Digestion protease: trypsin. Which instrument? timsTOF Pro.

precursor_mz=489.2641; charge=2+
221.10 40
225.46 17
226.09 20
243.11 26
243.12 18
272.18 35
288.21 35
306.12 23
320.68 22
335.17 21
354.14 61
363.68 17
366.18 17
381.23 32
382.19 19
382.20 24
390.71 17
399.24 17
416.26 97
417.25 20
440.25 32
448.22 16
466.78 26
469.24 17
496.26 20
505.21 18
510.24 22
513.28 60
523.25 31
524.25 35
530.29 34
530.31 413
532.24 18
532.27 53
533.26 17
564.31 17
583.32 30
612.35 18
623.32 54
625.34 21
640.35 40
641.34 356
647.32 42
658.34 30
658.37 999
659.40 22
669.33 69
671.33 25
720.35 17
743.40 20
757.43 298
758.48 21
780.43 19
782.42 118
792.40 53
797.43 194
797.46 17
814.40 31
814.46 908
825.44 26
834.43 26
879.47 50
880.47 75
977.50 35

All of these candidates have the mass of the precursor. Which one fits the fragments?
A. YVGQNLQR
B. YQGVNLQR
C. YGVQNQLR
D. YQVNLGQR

Option C. The number of matched b and y ions is 5 for A, 4 for B, 7 for C and 1 for D.

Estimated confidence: secure, 99%
Fragment assignments: [(243.11, "int. QN"), (288.21, "y2"), (399.24, "y3-NH3"), (416.26, "y3"), (448.22, "b4"), (513.28, "y4-NH3"), (530.31, "y4"), (641.34, "y5-NH3"), (658.37, "y5"), (757.43, "y6"), (797.43, "y7-NH3"), (814.46, "y7")]